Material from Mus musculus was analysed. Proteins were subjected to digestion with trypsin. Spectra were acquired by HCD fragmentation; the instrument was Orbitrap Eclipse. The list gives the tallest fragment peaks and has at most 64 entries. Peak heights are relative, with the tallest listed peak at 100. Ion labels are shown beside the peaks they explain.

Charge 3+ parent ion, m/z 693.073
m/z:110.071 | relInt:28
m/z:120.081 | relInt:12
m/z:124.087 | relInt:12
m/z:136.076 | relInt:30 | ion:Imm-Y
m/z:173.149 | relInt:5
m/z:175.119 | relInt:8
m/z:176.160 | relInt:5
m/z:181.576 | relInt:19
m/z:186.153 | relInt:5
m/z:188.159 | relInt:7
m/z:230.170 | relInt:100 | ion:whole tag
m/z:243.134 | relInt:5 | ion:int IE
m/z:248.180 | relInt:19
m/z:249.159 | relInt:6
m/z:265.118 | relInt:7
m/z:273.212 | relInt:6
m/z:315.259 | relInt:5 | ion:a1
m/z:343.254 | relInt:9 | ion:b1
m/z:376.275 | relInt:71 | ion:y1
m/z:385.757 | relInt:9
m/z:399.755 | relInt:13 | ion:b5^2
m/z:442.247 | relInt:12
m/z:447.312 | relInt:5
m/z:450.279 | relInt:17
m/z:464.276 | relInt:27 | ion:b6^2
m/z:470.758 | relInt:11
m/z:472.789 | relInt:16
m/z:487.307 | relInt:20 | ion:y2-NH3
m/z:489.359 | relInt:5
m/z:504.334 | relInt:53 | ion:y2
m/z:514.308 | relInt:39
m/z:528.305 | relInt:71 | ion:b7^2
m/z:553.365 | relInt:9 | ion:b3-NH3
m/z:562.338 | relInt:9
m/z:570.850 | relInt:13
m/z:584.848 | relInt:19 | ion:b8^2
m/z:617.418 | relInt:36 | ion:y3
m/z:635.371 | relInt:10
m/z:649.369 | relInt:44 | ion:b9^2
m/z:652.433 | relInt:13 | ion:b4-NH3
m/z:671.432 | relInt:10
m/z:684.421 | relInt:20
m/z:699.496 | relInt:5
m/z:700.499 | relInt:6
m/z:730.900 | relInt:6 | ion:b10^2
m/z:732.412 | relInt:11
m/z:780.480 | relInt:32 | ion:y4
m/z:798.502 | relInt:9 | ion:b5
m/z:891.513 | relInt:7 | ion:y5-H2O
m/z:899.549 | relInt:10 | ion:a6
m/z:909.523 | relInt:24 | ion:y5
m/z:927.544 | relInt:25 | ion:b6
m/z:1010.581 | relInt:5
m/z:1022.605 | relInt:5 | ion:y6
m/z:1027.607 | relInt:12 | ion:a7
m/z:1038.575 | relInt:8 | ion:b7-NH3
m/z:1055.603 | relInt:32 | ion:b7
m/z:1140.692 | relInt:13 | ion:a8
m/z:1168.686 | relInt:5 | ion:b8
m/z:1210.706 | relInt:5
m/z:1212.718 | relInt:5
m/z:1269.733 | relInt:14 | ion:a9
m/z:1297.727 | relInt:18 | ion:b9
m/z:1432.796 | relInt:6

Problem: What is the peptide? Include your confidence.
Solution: [TMT6plex]-IRAVEEQIEYLQK[TMT6plex], probability 99%

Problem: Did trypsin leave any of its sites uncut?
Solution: 1, namely after R2.

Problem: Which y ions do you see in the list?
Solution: y1, y2, y3, y4, y5 and y6.